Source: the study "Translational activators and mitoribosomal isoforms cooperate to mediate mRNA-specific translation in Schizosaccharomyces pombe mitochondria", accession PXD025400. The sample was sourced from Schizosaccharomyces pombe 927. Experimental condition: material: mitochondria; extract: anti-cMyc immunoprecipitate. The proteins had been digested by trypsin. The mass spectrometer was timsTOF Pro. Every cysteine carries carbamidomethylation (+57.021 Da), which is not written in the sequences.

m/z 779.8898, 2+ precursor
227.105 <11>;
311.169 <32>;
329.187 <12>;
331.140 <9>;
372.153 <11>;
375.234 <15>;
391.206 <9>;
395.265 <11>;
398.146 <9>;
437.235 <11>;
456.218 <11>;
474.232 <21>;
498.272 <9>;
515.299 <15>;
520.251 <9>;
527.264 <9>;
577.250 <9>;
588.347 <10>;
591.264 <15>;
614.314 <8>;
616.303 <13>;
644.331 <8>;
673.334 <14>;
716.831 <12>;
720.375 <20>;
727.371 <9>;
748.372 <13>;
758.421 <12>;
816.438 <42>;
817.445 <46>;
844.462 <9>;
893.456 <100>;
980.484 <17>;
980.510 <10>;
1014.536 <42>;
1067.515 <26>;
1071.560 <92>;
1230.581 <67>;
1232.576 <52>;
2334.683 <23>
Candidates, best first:
1) NLTYSSPLYVDMR, probability 0.90
Modified residues: none
Calculated monoisotopic mass: 1557.7497 Da
Precursor error: +9.8 ppm
Explained intensity: 33%
Cleavages seen: 5 of 12
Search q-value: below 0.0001
From protein: DNA-directed RNA polymerase II subunit RPB2 (rpb2, Q02061)
Position in protein: 108-120
Fragment annotation: 520.251 = y4, 893.456 = y7, 980.484 = y8, 1067.515 = y9, 1230.581 = y10, 329.187 = b3, 311.169 = b3-18, 474.232 = b4-18
Further peaks fit a co-eluting peptide: VLICGPTPMVNSLR [z=2] - 375.234 = y3, 588.347 = y5, 816.438 = y7, 1014.536 = y9, 1071.560 = y10